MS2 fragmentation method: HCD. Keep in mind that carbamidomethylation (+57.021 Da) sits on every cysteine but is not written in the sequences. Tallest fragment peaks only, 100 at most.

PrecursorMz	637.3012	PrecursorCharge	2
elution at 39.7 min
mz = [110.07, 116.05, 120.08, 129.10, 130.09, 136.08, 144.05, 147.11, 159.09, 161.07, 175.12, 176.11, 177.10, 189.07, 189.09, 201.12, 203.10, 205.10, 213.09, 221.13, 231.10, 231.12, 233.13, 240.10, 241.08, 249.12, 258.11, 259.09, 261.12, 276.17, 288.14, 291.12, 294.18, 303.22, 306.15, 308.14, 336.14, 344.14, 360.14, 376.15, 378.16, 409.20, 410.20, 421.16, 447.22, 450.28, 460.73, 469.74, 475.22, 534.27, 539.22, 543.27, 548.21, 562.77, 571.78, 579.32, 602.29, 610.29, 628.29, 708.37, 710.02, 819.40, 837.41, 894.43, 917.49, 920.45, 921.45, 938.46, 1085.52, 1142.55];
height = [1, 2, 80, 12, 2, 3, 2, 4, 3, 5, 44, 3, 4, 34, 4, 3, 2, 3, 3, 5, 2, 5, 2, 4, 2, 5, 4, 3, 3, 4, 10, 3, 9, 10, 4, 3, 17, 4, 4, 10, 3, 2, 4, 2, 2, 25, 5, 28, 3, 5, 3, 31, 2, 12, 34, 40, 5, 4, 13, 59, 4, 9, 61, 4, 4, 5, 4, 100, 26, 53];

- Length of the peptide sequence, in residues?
  Residue count: 10.

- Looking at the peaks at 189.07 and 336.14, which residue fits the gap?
  Taking the difference yields 147.07, in agreement with phenylalanine (F), residue mass 147.07.

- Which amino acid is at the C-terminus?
  Arginine [R].

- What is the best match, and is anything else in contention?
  {"MGFTEEEFKR": "99%"}

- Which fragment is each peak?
  175.12 [y1], 303.22 [y2], 450.28 [y3], 579.32 [y4], 708.37 [y5], 837.41 [y6], 938.46 [y7], 469.74 [y7^2], 543.27 [y8^2], 1142.55 [y9], 571.78 [y9^2], 189.07 [b2], 336.14 [b3], 819.40 [y6-H2O], 410.20 [y6-H2O^2], 920.45 [y7-H2O], 460.73 [y7-H2O^2], 562.77 [y9-H2O^2], 548.21 [b5-H2O], 161.07 [a2], 308.14 [a3], 628.29 [precursor-H2O^2], 177.10 [GF-CO internal], 205.10 [GF internal], 221.13 [FT-CO internal], 231.12 [FT-H2O internal], 241.08 [EE-H2O internal], 249.12 [FT internal], 259.09 [EE internal], 276.17 [FK internal], 288.14 [GFT-H2O internal], 306.15 [GFT internal], 360.14 [TEE internal], 120.08 [immonium F]

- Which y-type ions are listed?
  y1, y2, y3, y4, y5, y6, y7, y8 and y9.

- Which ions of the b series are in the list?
  b2 and b3.

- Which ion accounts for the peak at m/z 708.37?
  The peak at m/z 708.37 belongs to y5, i.e. the last 5 residues (EEFKR), charge 1+.